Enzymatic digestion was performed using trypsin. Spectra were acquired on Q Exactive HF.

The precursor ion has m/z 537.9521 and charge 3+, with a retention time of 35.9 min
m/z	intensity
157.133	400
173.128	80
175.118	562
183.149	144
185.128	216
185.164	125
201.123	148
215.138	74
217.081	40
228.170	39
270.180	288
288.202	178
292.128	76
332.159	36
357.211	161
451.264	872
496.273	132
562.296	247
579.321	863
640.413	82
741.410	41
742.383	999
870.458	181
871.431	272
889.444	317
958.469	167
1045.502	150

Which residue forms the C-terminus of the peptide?
Arginine, i.e. R.

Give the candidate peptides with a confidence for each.
1. VKEPISSEYQYLR (confidence 0.99)

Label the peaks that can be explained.
y5 (742.38), y3 (451.26), y4 (579.32), y1 (175.12), y6 (871.43), y4-17 (562.30), b8 (870.46), y2 (288.20), y7 (958.47), b3 (357.21), y8 (1045.50), int. IS (201.12), int. IS-28 (173.13), int. YQ (292.13), b7 (741.41), int. SE (217.08), b2 (228.17)

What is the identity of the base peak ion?
For m/z 742.383, the assignment is y5: the last 5 residues (YQYLR), charge 1+.

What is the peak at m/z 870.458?
For m/z 870.458, the assignment is b8: the first 8 residues (VKEPISSE), charge 1+.

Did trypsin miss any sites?
Missed sites: 1, after K2.